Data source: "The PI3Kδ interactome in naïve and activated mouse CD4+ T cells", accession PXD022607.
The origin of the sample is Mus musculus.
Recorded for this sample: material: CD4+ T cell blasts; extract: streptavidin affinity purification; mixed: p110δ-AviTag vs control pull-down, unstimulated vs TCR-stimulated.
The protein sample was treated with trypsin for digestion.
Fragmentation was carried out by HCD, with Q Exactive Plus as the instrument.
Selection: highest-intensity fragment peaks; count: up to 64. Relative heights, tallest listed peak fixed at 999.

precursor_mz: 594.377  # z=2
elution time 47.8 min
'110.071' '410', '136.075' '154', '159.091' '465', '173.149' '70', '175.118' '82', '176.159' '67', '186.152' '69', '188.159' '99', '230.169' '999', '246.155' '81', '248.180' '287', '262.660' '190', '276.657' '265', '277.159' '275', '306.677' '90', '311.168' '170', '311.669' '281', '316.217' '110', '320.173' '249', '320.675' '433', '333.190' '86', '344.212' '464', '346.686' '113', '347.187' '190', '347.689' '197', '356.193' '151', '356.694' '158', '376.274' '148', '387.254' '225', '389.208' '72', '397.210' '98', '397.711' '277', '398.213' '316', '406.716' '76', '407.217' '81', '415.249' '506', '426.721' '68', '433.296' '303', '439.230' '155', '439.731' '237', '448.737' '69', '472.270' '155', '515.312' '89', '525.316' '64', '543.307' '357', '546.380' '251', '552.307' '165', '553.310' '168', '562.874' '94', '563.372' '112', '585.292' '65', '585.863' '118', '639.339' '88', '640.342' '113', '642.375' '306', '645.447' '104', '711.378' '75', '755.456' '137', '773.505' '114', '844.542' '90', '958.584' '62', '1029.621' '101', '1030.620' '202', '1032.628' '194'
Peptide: (+229.16)-NAGAVIGK(+229.16)
Confidence in the match: 99%
Cleavages seen: 7 of 7 | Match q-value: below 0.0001 | Measured neutral mass: 1186.739 Da
Fragment assignments:
* 230.169 = tag ion
* 415.249 = b2
* 344.212 = b1
* 543.307 = b4
* 642.375 = b5
* 433.296 = y2
* 546.380 = y3
* 387.254 = y6^2
* 472.270 = b3
* 376.274 = y1
* 755.456 = b6
* 585.863 = precursor-NH3^2
* 773.505 = y6
* 316.217 = a1
* 645.447 = y4
* 844.542 = y7
* 515.312 = a4